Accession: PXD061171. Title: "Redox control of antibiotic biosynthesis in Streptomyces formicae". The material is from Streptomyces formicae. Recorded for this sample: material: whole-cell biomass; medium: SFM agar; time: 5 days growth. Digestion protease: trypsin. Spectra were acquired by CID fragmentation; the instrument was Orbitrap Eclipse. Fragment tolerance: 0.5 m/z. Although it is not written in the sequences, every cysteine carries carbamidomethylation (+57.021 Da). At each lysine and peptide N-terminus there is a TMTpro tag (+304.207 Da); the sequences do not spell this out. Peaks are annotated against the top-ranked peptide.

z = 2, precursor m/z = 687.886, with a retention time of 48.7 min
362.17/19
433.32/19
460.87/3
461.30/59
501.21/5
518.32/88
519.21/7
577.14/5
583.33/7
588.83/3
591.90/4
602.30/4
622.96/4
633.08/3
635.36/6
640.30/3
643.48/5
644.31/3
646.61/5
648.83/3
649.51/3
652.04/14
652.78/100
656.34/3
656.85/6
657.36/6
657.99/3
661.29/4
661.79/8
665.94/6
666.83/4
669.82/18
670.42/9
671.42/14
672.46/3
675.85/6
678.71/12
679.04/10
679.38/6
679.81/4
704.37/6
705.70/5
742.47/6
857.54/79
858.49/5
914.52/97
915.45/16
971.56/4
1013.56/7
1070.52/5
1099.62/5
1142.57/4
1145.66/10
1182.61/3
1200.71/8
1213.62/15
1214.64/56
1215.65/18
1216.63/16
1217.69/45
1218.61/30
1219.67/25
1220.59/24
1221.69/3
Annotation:
518.32  y4
704.37  y6
914.52  y8
1013.56  y9
362.17  b1
461.30  b2
671.42  b4
742.47  b5
857.54  b6
971.56  b7
1099.62  b8
1200.71  b9
501.21  y4-17
1182.61  b9-18
433.32  a2
643.48  a4
678.71  precursor-18(2+)
519.21  y4 13C
672.46  b4 13C
858.49  b6 13C
915.45  y8 13C
Top candidate: GVPIADNQTR
Confidence: high, 99%
PTMs: only the fixed ones
Elemental formula: C52[13C]7H100N16[15N]2O19
Share of listed intensity explained: 47%
Bonds covered: 8 of 9
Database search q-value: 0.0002
From protein: Cell division protein FtsI [Peptidoglycan synthetase] (KY5_2722c, A0A291Q7H5)
Species: Streptomyces formicae